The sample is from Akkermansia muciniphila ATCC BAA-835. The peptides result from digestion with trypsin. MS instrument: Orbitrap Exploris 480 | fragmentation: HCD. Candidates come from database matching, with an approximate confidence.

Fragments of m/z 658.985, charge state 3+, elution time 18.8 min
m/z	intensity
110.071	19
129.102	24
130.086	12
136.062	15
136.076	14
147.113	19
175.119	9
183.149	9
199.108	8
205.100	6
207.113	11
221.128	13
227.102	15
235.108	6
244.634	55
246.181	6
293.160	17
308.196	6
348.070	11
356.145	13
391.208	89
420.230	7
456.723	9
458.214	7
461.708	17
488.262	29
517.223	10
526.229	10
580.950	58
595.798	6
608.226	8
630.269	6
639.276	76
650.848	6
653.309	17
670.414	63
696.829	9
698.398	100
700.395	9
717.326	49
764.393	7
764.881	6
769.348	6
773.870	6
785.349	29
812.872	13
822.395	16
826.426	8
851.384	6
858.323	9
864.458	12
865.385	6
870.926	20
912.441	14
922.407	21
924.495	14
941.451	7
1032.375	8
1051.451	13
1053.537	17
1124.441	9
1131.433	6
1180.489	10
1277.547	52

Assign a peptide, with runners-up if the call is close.
RYAPPIPEEHDSYC(pam)VK
Match confidence: 0.90
Next best: none in contention

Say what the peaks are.
* 147.113 = y1+
* 246.181 = y2+
* 420.230 = y3+
* 785.349 = y6+
* 922.407 = y7+
* 461.708 = y7++
* 1051.451 = y8+
* 526.229 = y8++
* 1180.489 = y9+
* 1277.547 = y10+
* 639.276 = y10++
* 391.208 = b3+
* 488.262 = b4+
* 244.634 = b4++
* 293.160 = b5++
* 698.398 = b6+
* 924.495 = b8+
* 1053.537 = b9+
* 595.798 = b10++
* 653.309 = b11++
* 696.829 = b12++
* 865.385 = b14++
* 129.102 = y1-H2O+
* 130.086 = y1-NH3+
* 517.223 = y8-H2O++
* 630.269 = y10-H2O++
* 199.108 = internal PE-CO
* 207.113 = internal YA-CO
* 227.102 = internal PE
* 235.108 = internal YA
* 308.196 = internal PPI
* 356.145 = internal PEE
* 608.226 = internal PEEHD
* 110.071 = imm. H
* 136.076 = imm. Y

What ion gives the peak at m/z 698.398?
The peak at m/z 698.398 is the ion b6+, which here means the first 6 residues (RYAPPI), charge 1+.

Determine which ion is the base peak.
m/z 698.398 is assigned as b6+, that is, the first 6 residues (RYAPPI), charge 1+.

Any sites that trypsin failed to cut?
The sequence shows 1: after R1.